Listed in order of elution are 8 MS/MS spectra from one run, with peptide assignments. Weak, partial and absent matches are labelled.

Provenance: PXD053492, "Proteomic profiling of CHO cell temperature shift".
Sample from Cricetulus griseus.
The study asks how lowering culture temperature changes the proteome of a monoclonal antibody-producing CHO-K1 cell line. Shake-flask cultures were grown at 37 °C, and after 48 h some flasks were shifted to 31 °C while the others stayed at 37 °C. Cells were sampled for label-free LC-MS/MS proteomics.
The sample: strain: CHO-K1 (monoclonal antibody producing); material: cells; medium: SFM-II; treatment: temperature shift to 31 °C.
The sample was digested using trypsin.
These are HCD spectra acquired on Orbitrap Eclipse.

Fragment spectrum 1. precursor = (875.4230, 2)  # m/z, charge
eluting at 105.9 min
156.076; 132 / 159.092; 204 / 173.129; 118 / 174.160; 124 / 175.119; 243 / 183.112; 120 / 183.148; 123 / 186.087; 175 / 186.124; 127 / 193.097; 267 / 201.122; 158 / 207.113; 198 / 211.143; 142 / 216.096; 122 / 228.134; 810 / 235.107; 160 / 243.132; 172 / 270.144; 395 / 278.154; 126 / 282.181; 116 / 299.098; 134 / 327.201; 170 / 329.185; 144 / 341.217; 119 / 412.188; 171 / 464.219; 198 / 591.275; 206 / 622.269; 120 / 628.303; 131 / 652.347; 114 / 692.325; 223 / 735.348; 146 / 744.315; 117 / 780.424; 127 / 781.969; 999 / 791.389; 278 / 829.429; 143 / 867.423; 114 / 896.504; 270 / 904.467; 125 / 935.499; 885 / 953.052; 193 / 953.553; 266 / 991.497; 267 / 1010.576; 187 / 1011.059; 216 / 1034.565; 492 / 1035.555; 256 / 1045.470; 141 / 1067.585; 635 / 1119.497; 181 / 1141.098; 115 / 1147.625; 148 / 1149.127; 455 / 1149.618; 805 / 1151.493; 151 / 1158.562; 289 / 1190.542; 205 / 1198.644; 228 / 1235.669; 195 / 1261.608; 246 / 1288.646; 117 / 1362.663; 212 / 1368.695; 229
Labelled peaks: 1288.65 y11; 186.09 b2 +GQ; 1045.47 b9; 1158.56 b10 +I; 628.30 b11^2+ +P; 1368.70 b12 +I
Peptide matches:
- GQYISPFHDIPIYAE (0.35)
Precursor neutral mass: 1748.831 Da

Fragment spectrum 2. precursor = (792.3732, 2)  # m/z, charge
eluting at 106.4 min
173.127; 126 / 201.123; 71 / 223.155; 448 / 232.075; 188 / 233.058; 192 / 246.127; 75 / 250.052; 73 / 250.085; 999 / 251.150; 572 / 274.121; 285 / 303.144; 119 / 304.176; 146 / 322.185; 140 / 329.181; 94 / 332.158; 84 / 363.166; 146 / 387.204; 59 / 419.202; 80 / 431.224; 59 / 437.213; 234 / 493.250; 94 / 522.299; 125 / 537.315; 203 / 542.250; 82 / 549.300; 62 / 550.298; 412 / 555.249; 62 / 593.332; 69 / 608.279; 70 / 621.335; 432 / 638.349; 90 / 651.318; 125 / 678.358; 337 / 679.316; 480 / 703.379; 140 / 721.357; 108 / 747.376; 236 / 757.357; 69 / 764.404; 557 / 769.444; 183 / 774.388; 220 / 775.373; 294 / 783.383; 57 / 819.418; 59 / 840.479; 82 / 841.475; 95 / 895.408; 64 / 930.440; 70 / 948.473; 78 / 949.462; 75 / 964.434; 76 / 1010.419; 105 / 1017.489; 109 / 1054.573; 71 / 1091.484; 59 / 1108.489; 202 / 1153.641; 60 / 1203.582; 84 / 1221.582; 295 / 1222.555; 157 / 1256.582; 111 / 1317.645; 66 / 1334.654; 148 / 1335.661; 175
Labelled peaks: 250.09 y2 +C(cam)A; 363.17 y3 +L; 819.42 b7; 1108.49 b9 +EC(cam); 1221.58 b10 +I; 1334.65 b11 +L; 232.08 y2-H2O; 638.35 b6-H2O; 930.44 b8-H2O; 387.20 int(C(cam)IL); 1335.66 b11 isotope
Peptide matches:
- EKLDGLYEC(cam)ILC(cam)A (0.90)
PTMs: carbamidomethylation on C9 and carbamidomethylation on C12; Molecular formula: C68H110N16O23S2; Precursor neutral mass: 1582.732 Da

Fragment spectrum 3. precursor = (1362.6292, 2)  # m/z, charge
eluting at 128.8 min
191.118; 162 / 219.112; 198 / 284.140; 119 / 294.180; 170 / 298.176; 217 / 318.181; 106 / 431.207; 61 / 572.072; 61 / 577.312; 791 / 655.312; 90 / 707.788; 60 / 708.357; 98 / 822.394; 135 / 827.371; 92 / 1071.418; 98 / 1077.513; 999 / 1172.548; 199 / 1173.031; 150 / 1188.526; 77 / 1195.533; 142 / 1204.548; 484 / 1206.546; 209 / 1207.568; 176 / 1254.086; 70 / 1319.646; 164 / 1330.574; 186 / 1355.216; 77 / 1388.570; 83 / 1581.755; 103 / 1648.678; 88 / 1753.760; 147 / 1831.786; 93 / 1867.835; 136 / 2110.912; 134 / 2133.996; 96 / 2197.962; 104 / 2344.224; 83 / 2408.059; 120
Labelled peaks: 294.18 y2 +FK; 577.31 y4 +PW; 708.36 y5 +M; 822.39 y6 +N; 1077.51 y9 +PSA; 1206.55 y10 +E; 1319.65 y11 +L; 219.11 b2 +AF; 318.18 b3 +V; 1195.53 y21-NH3^2+; 191.12 a2; 284.14 int(PW); 298.18 int(PIS); 431.21 int(PWF); 655.31 int(PISGWN)
Peptide matches:
- AFVPISGWNGDNM(ox)LEPSANMPWFK (0.70)
- AFVPISGW(ox)NGDNMLEPSANMPWFK (0.15)
- AFVP(ox)ISGWNGDNMLEPSANMPWFK (0.05)
Precursor neutral mass: 2723.244 Da

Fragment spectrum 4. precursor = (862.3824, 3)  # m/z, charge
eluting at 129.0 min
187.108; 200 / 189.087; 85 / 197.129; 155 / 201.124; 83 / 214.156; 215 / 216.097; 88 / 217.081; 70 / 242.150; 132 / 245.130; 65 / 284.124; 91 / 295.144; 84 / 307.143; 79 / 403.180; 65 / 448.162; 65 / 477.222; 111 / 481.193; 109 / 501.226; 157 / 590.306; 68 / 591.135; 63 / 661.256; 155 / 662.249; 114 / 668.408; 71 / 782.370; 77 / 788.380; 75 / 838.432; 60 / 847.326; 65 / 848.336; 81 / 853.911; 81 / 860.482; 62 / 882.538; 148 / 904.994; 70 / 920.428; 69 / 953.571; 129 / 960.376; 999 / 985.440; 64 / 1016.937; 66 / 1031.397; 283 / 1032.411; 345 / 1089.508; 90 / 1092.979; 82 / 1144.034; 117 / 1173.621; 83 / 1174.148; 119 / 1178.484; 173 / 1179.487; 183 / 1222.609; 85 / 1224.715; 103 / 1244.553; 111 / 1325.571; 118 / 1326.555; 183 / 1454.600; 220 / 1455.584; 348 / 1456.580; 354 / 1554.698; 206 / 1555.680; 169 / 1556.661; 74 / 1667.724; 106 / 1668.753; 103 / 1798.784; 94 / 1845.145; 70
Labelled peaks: 307.14 y2 +C(cam)K; 501.23 y4 +GH; 661.26 y5 +C(cam); 847.33 y6 +W; 960.38 y7 +P(ox); 1178.48 y9 +FA; 1325.57 y10 +F; 1454.60 y11 +E; 187.11 b2 +VS; 403.18 b4 +DT; 788.38 b9; 284.12 b3-H2O; 216.10 int(GSA); 242.15 int(AGL); 1179.49 y9 isotope
Peptide matches:
- VSDTGSAGLMLVEFFAP(ox)WC(cam)GHC(cam)K (0.30)
- VSDTGSAGLMLVEFFAPW(ox)C(cam)GHC(cam)K (0.10)
Precursor neutral mass: 2584.125 Da

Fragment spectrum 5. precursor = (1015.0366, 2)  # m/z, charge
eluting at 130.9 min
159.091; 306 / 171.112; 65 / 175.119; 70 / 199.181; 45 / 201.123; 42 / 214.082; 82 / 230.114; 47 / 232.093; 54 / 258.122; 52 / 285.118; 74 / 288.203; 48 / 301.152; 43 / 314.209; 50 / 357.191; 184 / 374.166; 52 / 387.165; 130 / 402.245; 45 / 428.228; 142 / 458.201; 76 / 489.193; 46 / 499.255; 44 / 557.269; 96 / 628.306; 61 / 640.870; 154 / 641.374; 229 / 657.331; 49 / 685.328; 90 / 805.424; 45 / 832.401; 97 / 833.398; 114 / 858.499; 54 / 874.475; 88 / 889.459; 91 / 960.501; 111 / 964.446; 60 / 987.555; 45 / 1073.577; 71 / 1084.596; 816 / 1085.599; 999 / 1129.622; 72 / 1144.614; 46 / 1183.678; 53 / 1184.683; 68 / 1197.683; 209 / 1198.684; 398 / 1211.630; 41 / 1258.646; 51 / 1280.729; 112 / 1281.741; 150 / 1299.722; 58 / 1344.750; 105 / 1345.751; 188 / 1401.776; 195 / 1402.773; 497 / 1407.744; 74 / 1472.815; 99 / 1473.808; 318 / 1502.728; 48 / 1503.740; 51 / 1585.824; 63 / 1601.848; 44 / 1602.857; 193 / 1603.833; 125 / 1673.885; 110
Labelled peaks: 175.12 y1 +R; 288.20 y2 +L; 402.25 y3 +N; 858.50 y7; 987.56 y8 +E; 1084.60 y9 +P; 1197.68 y10 +L; 1344.75 y11 +F; 1401.78 y12 +G; 1472.82 y13 +A; 1601.85 y14 +E; 171.11 b2 +AV; 357.19 b3 +W; 428.23 b4 +A; 557.27 b5 +E; 628.31 b6 +A; 685.33 b7 +G; 832.40 b8 +F; 657.33 a7; 387.17 int(WAE); 458.20 int(WAEA); 159.09 imm. W; 1085.60 y9 isotope
Peptide matches:
- AVWAEAGFLPETELLNLR (0.99)
PTMs: none; Molecular formula: C94H145N23O27; Precursor neutral mass: 2028.059 Da

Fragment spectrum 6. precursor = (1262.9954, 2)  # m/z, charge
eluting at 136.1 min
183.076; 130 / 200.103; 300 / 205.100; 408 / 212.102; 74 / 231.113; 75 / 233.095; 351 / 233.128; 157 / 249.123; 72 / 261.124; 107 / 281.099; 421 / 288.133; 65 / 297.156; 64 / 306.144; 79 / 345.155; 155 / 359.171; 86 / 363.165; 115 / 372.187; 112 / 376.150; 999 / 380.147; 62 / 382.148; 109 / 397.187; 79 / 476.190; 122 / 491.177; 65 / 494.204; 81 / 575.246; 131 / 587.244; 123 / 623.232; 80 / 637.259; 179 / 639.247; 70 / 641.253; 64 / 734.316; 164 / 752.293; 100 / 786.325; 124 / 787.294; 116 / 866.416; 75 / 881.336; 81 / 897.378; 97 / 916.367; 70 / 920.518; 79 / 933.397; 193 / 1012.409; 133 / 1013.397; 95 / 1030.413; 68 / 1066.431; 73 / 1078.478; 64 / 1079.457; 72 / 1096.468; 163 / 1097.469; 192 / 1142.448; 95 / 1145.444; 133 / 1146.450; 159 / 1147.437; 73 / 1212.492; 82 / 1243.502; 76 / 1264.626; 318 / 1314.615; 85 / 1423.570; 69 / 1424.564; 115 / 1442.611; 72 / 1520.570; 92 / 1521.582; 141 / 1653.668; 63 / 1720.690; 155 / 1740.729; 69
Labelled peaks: 281.10 y2 +MM; 382.15 y3 +T; 200.10 b2 +AQ; 297.16 b3 +P; 575.25 b5 +YD; 1096.47 b9; 183.08 b2-NH3; 1079.46 b9-NH3; 1423.57 b12-H2O; 1424.56 b12-NH3; 288.13 int(GFT-H2O); 306.14 int(GFT); 359.17 int(PNF); 363.17 int(GGFT); 376.15 int(PYD); 380.15 int(TYD); 587.24 int(PYDPN); 637.26 int(PNFYD); 734.32 int(PYDPNF); 1097.47 b9 isotope
Peptide matches:
- AQPYDPNFYDETYDYGGFTMM (0.90)
PTMs: none; Molecular formula: C115H149N23O38S2; Precursor neutral mass: 2523.976 Da

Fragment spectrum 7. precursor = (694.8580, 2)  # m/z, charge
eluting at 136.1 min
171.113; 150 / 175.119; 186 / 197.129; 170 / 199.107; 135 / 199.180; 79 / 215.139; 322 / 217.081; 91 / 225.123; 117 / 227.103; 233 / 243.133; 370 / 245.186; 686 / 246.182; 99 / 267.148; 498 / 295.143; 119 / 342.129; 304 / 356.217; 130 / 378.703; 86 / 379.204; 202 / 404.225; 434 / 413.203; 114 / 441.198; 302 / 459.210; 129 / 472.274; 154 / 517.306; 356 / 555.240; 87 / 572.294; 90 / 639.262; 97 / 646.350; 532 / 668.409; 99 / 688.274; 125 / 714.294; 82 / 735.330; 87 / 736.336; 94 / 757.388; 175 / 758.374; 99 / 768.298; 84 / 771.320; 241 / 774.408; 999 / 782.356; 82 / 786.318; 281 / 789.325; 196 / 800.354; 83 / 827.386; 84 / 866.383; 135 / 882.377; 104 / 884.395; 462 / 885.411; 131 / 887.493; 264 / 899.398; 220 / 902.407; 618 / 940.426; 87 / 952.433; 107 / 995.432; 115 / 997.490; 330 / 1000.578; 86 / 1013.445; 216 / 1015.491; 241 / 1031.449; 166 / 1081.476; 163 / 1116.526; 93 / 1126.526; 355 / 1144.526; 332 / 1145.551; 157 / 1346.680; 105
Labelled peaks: 245.19 y2 +IL; 171.11 b2 +GL; 688.27 b7; 789.33 b8 +T; 902.41 b9 +L; 1015.49 b10 +I; 1144.53 b11 +E; 356.22 y3-H2O; 555.24 b6-H2O; 771.32 b8-H2O; 884.40 b9-H2O; 997.49 b10-H2O; 1126.53 b11-H2O; 459.21 int(EDTL)
Peptide matches:
- GLGTDEDTLIEIL (0.99)
PTMs: none; Molecular formula: C60H101N13O24; Precursor neutral mass: 1387.701 Da

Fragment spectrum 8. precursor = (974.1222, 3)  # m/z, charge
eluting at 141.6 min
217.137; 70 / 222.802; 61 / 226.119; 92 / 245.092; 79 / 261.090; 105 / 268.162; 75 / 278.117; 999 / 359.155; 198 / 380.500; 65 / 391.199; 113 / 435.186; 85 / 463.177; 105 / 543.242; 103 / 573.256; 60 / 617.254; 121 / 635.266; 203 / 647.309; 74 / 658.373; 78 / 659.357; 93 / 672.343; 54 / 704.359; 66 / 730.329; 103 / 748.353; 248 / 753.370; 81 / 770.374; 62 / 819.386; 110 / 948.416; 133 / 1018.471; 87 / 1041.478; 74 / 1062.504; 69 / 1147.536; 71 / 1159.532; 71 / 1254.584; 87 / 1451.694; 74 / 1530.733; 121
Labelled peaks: 278.12 y2 +MQ; 391.20 y3 +I; 435.19 b4; 635.27 b6 +EA; 748.35 b7 +I; 819.39 b8 +A; 261.09 y2-NH3; 617.25 b6-H2O; 463.18 int(AFDE)
Peptide matches:
- TAFDEAIAELDTLSEESYKDSTLIMQ (0.90)
PTMs: none; Molecular formula: C126H198N28O49S; Precursor neutral mass: 2919.345 Da